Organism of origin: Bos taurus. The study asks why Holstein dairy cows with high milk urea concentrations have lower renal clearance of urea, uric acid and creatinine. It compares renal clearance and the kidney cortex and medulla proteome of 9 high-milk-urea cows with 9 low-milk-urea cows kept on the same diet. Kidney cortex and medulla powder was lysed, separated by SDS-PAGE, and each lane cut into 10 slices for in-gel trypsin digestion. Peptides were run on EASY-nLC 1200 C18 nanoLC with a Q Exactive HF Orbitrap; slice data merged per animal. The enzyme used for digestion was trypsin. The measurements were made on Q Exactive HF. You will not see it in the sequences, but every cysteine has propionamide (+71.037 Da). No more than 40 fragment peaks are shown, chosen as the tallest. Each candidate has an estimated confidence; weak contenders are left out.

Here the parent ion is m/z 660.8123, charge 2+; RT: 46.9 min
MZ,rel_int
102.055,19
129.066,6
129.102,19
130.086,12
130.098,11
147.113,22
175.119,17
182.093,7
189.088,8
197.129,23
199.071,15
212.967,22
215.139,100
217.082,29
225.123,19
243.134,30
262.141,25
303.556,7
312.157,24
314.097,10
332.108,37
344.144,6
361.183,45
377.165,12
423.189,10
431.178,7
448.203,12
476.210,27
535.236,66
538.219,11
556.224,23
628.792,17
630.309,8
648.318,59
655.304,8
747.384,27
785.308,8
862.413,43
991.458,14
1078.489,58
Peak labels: 147.113 is y1+; 262.141 is y2+; 377.165 is y3+; 448.203 is y4+; 535.236 is y5+; 648.318 is y6+; 747.384 is y7+; 862.413 is y8+; 991.458 is y9+; 1078.489 is y10+; 243.134 is b2+; 129.102 is y1-H2O+; 130.086 is y1-NH3+; 431.178 is y4-NH3+; 630.309 is y6-H2O+; 225.123 is b2-H2O+; 312.157 is b3-H2O+; 556.224 is b5-H2O+; 102.055 is a1+; 215.139 is a2+; 189.088 is int(SE-CO); 199.071 is int(SE-H2O); 217.082 is int(SE); 314.097 is int(SED-H2O); 332.108 is int(SED); 344.144 is int(EDV)
Rank 1: ELSEDVLSADDK
Conf.: 99%
Elemental formula: C54H89N13O25
Mass error: +0.6 ppm
Matched intensity: 76%
Bonds covered: 10 of 11
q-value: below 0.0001
Protein's organism: Bos taurus